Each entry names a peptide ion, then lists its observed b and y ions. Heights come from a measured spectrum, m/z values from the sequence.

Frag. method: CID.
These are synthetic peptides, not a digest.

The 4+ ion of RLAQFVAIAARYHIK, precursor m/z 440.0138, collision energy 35
147.113 1 y(1)
171.118 1 b(3)^2
199.132 1 y(3)^2
235.148 5 b(4)^2
239.478 1 y(5)^3
260.197 1 y(2)
263.157 1 y(6)^3
270.192 1 b(2)
286.836 1 y(7)^3
308.682 10 b(5)^2
324.531 2 y(8)^3
341.230 4 b(3)
348.210 7 y(9)^3
358.216 32 b(6)^2
358.714 32 y(5)^2
381.233 13 y(10)^3
393.735 7 b(7)^2
394.232 7 y(6)^2
397.256 1 y(3)
429.751 4 y(7)^2
430.256 11 y(11)^3
450.277 1 b(8)^2
454.266 1 b(12)^3
469.288 17 b(4)
486.293 15 y(8)^2
499.953 1 b(13)^3
521.811 100 y(9)^2
534.316 1 y(14)^3
537.647 5 b(14)^3
571.346 23 y(10)^2
599.364 2 b(11)^2
616.357 27 b(5)
644.880 12 y(11)^2
680.896 1 b(12)^2
715.425 2 b(6)
716.420 1 y(5)
749.425 1 b(13)^2
786.462 1 b(7)
787.457 1 y(6)
858.494 1 y(7)
899.546 1 b(8)
1042.616 1 y(9)

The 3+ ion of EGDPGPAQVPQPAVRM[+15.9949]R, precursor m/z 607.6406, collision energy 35
175.119 1 y(1)
187.071 1 b(2)
239.631 1 y(3)^2
289.166 1 y(4)^2
302.098 6 b(3)
322.154 1 y(2)
324.684 1 y(5)^2
373.211 7 y(6)^2
399.151 1 b(4)
437.240 2 y(7)^2
456.173 25 b(5)
478.255 1 y(3)
485.766 66 y(8)^2
535.300 64 y(9)^2
553.225 1 b(6)
577.324 1 y(4)
599.330 32 y(10)^2
624.262 1 b(7)
634.848 7 y(11)^2
648.361 1 y(5)
683.375 60 y(12)^2
711.885 34 y(13)^2
745.414 1 y(6)
750.384 1 b(15)^2
752.321 2 b(8)
760.412 100 y(14)^2
817.925 5 y(15)^2
823.901 1 b(16)^2
846.436 1 y(16)^2
851.389 3 b(9)
873.472 1 y(7)
948.442 1 b(10)
970.525 1 y(8)
1069.594 1 y(9)
1076.501 1 b(11)

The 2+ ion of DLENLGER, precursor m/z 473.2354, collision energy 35
175.119 6 y(1)
229.118 42 b(2)
294.659 1 y(5)^2
304.162 8 y(2)
358.161 18 b(3)
359.180 11 y(6)^2
361.183 69 y(3)
415.722 8 y(7)^2
472.204 1 b(4)
585.288 36 b(5)
588.310 56 y(5)
642.309 5 b(6)
717.353 100 y(6)
771.352 4 b(7)
830.437 1 y(7)

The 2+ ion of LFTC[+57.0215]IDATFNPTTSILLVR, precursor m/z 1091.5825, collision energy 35
387.271 14 y(3)
500.314 13 y(9)^2
500.355 13 y(4)
522.238 2 b(4)
613.440 7 y(5)
635.322 9 b(5)
681.393 3 y(12)^2
700.472 13 y(6)
750.349 5 b(6)
774.425 10 y(14)^2
801.519 9 y(7)
821.386 11 b(7)
830.967 2 y(15)^2
902.567 7 y(8)
922.434 16 b(8)
961.506 12 y(17)^2
999.620 100 y(9)
1069.502 37 b(9)
1113.663 78 y(10)
1183.545 24 b(10)
1260.731 88 y(11)
1280.598 1 b(11)
1361.779 48 y(12)
1381.646 3 b(12)
1432.816 19 y(13)
1482.693 4 b(13)
1547.843 39 y(14)
1569.725 3 b(14)
1660.927 5 y(15)
1682.809 4 b(15)
1795.894 14 b(16)
1820.958 1 y(16)
1908.978 6 b(17)
1922.005 1 y(17)

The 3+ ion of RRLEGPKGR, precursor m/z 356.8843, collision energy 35
157.108 38 b(2)^2
175.119 63 y(1)
213.650 15 b(3)^2
229.148 21 y(4)^2
232.140 26 y(2)
257.658 100 y(5)^2
278.172 67 b(4)^2
306.682 28 b(5)^2
313.210 53 b(2)
322.180 24 y(6)^2
360.235 12 y(3)
378.722 7 y(7)^2
419.256 29 b(7)^2
426.294 18 b(3)
447.767 45 b(8)^2
456.772 62 y(8)^2
457.288 49 y(4)
514.310 51 y(5)
555.336 3 b(4)
612.358 3 b(5)
643.352 5 y(6)
709.410 1 b(6)
756.436 4 y(7)
837.505 1 b(7)

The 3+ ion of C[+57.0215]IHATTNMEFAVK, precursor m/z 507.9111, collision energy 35
147.113 7 y(1)
159.113 2 y(3)^2
206.094 1 b(3)^2
232.647 2 y(4)^2
246.181 12 y(2)
274.122 2 b(2)
292.136 10 b(5)^2
297.168 8 y(5)^2
317.218 13 y(3)
342.660 14 b(6)^2
362.689 24 y(6)^2
399.682 31 b(7)^2
411.181 12 b(3)
419.710 40 y(7)^2
464.287 100 y(4)
465.202 57 b(8)^2
470.234 20 y(8)^2
482.218 8 b(4)
529.723 22 b(9)^2
556.276 1 y(10)^2
583.266 25 b(5)
593.329 95 y(5)
603.258 14 b(10)^2
624.806 11 y(11)^2
638.776 70 b(11)^2
681.348 4 y(12)^2
684.313 22 b(6)
724.370 60 y(6)
798.356 38 b(7)
838.413 16 y(7)
929.397 5 b(8)
939.460 2 y(8)
1058.439 2 b(9)
1111.545 1 y(10)
1205.508 1 b(10)
1248.604 1 y(11)
1276.545 1 b(11)

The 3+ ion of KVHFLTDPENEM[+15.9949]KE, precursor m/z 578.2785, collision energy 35
183.118 1 b(3)^2
212.099 1 y(3)^2
228.171 1 b(2)
276.155 5 y(2)
313.195 7 b(5)^2
333.642 3 y(5)^2
363.719 8 b(6)^2
365.230 9 b(3)
398.163 3 y(6)^2
421.232 67 b(7)^2
423.191 10 y(3)
446.689 100 y(7)^2
469.758 9 b(8)^2
504.203 9 y(8)^2
512.298 8 b(4)
534.280 27 b(9)^2
552.233 6 y(4)
554.727 7 y(9)^2
591.301 6 b(10)^2
611.269 6 y(10)^2
625.382 10 b(5)
655.822 15 b(11)^2
666.276 30 y(5)
684.803 11 y(11)^2
726.430 9 b(6)
729.340 18 b(12)^2
753.332 6 y(12)^2
793.388 21 b(13)^2
795.319 7 y(6)
802.867 3 y(13)^2
841.457 63 b(7)
892.372 48 y(7)
938.509 1 b(8)
1007.399 4 y(8)
1067.552 2 b(9)
1108.446 3 y(9)
1181.595 1 b(10)
1221.530 1 y(10)
1310.638 1 b(11)
1368.599 1 y(11)